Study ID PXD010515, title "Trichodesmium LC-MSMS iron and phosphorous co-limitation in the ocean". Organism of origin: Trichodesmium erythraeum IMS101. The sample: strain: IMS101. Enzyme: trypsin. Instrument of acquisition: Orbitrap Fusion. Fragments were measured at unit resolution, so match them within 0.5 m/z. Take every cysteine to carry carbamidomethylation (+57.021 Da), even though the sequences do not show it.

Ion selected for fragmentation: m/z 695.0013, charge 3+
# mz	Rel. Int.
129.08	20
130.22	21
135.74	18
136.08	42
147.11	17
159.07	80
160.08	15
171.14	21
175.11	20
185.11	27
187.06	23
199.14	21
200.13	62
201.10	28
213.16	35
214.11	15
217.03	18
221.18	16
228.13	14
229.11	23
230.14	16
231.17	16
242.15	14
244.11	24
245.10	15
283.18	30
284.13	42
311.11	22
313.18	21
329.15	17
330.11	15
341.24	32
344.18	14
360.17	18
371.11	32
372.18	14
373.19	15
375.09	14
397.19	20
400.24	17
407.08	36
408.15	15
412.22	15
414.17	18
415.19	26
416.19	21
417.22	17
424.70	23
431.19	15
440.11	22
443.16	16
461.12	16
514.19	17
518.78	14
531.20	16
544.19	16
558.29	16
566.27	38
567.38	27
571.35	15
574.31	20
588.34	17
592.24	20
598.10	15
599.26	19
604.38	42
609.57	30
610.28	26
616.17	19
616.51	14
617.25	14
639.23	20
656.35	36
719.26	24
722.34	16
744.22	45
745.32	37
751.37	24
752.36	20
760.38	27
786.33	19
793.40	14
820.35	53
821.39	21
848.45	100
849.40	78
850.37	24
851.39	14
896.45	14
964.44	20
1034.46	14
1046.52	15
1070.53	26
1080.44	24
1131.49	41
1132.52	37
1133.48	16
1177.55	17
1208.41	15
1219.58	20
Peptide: YGWMVEVSPADPSFQNKK
Confidence in the match: high
Theoretical neutral mass: 2081.9881 Da
Precursor mass error: -2.9 ppm
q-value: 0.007
Measured neutral mass: 2081.982 Da
Order not shown by the fragments: Y1-G2, M4-S8, A10-D11, S13-K17
Fragment annotation: 147.11 [y1], 751.37 [y6], 848.45 [y7], 1034.46 [y9], 1131.49 [y10], 566.27 [y10 2+], 221.18 [b2], 407.08 [b3], 371.11 [y3-H2O], 609.57 [y11 2+ or b11-H2O 2+], 136.08 [immonium Y], 159.07 [immonium W], 1132.52 [y10 isotope]